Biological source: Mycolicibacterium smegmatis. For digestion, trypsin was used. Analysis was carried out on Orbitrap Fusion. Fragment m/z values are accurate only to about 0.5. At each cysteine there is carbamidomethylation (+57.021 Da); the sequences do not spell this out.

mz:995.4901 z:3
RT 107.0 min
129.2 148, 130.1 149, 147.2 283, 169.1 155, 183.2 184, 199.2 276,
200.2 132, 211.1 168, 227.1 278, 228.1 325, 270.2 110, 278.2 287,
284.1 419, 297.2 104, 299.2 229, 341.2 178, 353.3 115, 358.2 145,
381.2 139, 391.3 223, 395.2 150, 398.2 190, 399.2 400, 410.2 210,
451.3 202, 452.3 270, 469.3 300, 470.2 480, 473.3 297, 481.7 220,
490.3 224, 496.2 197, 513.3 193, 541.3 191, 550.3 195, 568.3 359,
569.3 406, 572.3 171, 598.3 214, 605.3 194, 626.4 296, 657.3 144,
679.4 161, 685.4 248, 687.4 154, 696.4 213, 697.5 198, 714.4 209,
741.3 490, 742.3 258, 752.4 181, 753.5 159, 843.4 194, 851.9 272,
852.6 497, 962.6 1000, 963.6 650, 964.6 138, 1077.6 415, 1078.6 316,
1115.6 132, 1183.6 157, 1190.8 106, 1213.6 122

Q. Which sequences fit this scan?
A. AGVASTVQPADGEVPEGDNLDPLFDVLMK (confidence 0.99)

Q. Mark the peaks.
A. 962.6 y8; 963.6 y8 M+1; 1077.6 y9; 568.3 b7-H2O; 228.1 b3; 1078.6 y9 M+1; 469.3 b6-H2O; 473.3 y4-NH3; 278.2 y2; 147.2 y1; 851.9 y15++; 299.2 b4; 490.3 y4; 391.3 y3; 696.4 b8-H2O; 714.4 b8; 605.3 y5; 752.4 y6; 1183.6 b13; 130.1 y1-NH3; 129.2 b2 or y1-H2O; 1190.8 b24++ or y10

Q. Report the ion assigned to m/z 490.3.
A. At m/z 490.3: y4, corresponding to the last 4 residues (VLMK), charge 1+.